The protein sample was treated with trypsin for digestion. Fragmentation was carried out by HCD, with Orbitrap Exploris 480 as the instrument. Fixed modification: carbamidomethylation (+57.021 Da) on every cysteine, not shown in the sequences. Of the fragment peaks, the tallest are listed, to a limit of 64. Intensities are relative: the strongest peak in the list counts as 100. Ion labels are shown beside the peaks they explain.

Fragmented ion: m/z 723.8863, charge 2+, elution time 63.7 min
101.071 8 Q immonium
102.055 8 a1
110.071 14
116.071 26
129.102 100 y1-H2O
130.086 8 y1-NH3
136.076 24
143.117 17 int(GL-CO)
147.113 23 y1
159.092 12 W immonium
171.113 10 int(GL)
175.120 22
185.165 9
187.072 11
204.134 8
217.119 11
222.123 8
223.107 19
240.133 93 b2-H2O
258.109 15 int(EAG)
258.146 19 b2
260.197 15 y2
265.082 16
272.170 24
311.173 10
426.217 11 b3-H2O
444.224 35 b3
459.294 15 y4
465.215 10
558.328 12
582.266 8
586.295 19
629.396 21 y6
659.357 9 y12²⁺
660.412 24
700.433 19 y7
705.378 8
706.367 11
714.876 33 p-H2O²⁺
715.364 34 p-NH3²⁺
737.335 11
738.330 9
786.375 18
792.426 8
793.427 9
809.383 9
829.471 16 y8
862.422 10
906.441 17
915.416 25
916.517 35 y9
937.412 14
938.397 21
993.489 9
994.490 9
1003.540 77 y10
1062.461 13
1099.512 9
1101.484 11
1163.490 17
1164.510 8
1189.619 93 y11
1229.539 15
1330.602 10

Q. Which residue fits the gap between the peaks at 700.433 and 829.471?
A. Difference 129.038, in line with glutamate (E) (residue mass 129.043).

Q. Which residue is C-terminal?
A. K, lysine.

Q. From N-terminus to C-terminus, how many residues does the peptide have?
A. Residues: 13.

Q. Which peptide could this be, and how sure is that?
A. EKWSSEAGLAQLK 99%

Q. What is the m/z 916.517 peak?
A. Identity of m/z 916.517: y9 - the last 9 residues (SEAGLAQLK), charge 1+.